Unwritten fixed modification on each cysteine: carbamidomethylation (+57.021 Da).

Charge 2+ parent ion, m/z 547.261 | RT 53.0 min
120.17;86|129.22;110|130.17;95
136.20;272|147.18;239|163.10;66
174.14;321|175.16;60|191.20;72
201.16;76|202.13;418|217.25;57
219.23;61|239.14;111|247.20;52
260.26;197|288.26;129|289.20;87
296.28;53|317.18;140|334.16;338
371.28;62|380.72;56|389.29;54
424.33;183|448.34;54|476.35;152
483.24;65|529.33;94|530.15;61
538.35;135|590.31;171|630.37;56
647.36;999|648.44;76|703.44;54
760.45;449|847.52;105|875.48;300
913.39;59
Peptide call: W[Dioxidation]DLGNSELK
Posterior probability: 0.90
Not ruled out: none
PTMs: dioxidation on W1 | Cleavages seen: 8 of 8 | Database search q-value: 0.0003 | Order not fixed by the main ion series: none
Ions assigned: 647.36 is y6, 760.45 is y7, 334.16 is b2, 875.48 is y8, 147.18 is y1, 260.26 is y2, 590.31 is y5, 476.35 is y4, 538.35 is prec-H2O 2+, 239.14 is y4 2+, 129.22 is y1-H2O, 648.44 is y6 isotope, 191.20 is a1, 371.28 is y3-H2O, 380.72 is y7 2+, 630.37 is y6-NH3, 389.29 is y3

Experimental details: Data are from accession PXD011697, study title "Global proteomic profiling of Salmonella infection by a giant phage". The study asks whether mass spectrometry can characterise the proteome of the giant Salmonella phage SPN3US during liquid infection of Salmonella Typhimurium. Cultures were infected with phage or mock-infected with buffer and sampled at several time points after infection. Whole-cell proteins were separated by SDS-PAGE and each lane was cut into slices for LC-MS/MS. Conditions of this sample: organism: Salmonella enterica serovar Typhimurium; material: cells; medium: M9CA medium with glucose. Proteins were subjected to digestion with trypsin. Instrument for these spectra: Orbitrap Fusion Lumos. Fragment masses are of low resolution, good to about 0.5 m/z.